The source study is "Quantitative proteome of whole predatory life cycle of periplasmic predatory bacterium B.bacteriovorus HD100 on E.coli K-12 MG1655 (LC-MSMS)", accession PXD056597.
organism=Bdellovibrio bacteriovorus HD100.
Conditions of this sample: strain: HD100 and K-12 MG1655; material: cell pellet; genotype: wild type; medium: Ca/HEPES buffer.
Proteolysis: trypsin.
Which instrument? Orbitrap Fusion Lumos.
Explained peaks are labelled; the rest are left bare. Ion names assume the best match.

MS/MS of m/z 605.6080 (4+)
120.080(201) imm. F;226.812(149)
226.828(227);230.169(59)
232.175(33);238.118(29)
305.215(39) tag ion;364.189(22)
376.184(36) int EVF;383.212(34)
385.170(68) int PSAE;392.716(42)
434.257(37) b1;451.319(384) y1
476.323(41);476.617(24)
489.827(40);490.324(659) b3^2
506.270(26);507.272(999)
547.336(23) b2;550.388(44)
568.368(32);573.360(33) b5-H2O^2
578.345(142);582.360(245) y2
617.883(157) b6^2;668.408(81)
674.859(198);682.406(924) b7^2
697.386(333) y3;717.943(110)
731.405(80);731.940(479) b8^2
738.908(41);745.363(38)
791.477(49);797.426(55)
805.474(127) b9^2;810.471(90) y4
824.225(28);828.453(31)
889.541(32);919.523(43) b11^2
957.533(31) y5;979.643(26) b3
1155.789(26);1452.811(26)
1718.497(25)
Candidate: (+304.21)-EIK(+304.21)PSAEVFLDMK(+304.21) [confident, 99%]
PTMs: a TMTpro tag on the N-terminus, a TMTpro tag on K3 and a TMTpro tag on K13
Chemical formula: C92[13C]21H186N18[15N]6O30S
Monoisotopic mass: 2418.4014 Da
Mass error: +0.6 ppm
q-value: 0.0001
From protein: D-alanyl-D-alanine dipeptidase (aad, Q6MJW2)
Position in protein: 17-29
Taxon: Bdellovibrio bacteriovorus
Neutral mass: 2418.403 Da